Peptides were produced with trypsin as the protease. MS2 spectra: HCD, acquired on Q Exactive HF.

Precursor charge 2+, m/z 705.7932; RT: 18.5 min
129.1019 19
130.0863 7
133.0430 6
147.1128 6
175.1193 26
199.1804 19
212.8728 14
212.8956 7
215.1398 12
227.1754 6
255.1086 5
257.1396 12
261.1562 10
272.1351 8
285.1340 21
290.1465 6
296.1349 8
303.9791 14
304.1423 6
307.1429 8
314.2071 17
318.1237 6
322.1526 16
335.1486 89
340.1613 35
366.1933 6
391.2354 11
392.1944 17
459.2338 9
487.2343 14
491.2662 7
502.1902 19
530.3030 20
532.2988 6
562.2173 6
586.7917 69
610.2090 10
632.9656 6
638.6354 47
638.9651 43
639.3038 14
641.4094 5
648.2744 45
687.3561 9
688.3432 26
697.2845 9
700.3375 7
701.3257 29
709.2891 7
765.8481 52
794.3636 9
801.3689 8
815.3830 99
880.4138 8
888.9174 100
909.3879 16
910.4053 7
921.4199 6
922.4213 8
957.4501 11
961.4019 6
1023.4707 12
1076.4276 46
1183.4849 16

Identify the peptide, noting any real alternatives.
DRDDSLVC[+57.0215]DC[+57.0215]R
Est. probability: 99%

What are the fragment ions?
y2 (335.1486); b9 (1076.4276); y10²⁺ (648.2744); y1 (175.1193); b4 (502.1902); y7 (909.3879); y4 (610.2090); b7 (801.3689); b2 (272.1351); immonium C(cam) (133.0430); b8 (961.4019); y2-NH3 (318.1237); b2-NH3 (255.1086)

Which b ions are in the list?
b2, b4, b7, b8 and b9.

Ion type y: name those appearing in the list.
y1, y2, y4, y7 and y10.

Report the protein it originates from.
Netrin-1 (NTN1, O95631), residues 297 to 307.